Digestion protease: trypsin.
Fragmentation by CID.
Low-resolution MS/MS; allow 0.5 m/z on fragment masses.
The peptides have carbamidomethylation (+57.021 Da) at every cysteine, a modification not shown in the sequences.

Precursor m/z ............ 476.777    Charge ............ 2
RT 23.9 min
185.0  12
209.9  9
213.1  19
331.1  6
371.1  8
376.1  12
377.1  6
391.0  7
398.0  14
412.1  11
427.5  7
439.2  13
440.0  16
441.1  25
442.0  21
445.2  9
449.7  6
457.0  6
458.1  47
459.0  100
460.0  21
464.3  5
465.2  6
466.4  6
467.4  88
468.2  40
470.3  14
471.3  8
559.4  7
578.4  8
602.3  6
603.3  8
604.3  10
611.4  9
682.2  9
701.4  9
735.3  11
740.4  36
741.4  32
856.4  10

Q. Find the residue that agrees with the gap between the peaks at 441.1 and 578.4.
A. Delta = 137.3; match: histidine (H) (residue mass 137.1).

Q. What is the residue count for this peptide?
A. Residues: 8.

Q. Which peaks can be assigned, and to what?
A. {"a(2)": 185.0, "b(2)": 213.1, "y(7) 2+": 427.5, "b(4)": 441.1, "prec-H2O 2+": 467.4, "b(5)": 578.4, "y(5)": 611.4, "y(6)": 740.4}

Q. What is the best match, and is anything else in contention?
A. VLEVHVEK
Match confidence: fairly confident, 95%

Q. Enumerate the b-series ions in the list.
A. b2, b4 and b5.